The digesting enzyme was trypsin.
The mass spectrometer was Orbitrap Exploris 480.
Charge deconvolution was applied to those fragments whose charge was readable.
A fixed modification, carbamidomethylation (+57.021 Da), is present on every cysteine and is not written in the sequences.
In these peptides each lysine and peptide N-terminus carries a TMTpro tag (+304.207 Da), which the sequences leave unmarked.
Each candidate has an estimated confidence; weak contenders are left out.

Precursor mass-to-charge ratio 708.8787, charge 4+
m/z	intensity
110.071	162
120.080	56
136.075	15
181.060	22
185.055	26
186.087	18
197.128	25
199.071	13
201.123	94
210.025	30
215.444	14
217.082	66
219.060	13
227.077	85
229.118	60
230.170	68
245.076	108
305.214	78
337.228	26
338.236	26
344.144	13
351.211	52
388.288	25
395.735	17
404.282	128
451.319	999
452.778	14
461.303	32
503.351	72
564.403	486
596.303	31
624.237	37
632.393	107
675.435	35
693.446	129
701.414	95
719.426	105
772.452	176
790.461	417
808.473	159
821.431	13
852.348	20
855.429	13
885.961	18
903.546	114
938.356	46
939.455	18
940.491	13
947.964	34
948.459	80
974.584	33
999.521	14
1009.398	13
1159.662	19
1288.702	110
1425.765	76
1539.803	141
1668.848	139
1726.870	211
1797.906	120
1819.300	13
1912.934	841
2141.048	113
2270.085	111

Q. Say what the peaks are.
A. y1 at 451.319, y15-NH3 at 1912.934, y2 at 564.403, b5 at 790.461, b5-H2O at 772.452, imm. H at 110.071, y4 at 808.473, b12 at 1539.803, b13 at 1668.848, y3 at 693.446, b1 at 404.282, b6 at 903.546, b10 at 1288.702, int DE at 245.076, b3 at 632.393, b4 at 719.426, b4-H2O at 701.414, int VE-CO at 201.123, whole tag at 305.214, b11 at 1425.765, b2 at 503.351, int ES at 217.082, int VE at 229.118, y3-H2O at 675.435, b16-NH3++ at 947.964, b7 at 974.584, b9 at 1159.662, int AN at 186.087, y4-H2O++ at 395.735, int DID at 344.144, int ES-H2O at 199.071

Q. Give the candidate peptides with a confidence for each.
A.
* VVESAIANAEHNEGADIDELK - 99%